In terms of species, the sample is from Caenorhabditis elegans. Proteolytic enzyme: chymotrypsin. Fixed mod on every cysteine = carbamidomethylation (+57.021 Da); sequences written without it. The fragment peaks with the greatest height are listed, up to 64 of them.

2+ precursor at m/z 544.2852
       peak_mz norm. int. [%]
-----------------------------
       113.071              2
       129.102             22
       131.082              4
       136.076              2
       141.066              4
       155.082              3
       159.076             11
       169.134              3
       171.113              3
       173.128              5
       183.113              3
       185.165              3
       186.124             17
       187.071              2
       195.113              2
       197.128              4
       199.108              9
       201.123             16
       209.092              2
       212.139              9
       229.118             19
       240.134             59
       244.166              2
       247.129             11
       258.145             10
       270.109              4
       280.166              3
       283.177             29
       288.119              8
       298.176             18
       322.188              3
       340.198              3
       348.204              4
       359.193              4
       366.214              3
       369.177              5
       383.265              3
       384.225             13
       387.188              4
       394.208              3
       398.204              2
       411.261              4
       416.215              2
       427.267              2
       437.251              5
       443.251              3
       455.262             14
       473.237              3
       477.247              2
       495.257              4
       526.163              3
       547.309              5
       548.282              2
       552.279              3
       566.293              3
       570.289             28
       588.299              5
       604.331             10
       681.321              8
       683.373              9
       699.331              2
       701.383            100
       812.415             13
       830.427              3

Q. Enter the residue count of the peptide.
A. Residue count: 11.

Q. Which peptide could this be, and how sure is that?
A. GTVEPGKTADL (high)

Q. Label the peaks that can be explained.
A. y2 = 247.13, y5 = 547.31, y6 = 604.33, y7 = 701.38, y8 = 830.43, b2 = 159.08, b3 = 258.15, b4 = 387.19, y2-18 = 229.12, y7-18 = 683.37, y8-18 = 812.42, b2-18 = 141.07, b3-18 = 240.13, b4-18 = 369.18, a2 = 131.08, a4 = 359.19, int(PG) = 155.08, int(TV-28) = 173.13, int(TV-18) = 183.11, int(GK) = 186.12, int(AD) = 187.07, int(TV) = 201.12, int(TAD-18) = 270.11, int(PGK) = 283.18, int(TAD) = 288.12, int(PGKT) = 384.23, int(KTAD) = 416.22, int(PGKTA) = 455.26, int(PGKTAD) = 570.29

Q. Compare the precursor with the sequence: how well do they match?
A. The calculated value is m/z 544.2851, and the resulting error is +0.1 ppm.

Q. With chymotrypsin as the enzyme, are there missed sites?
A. No, none.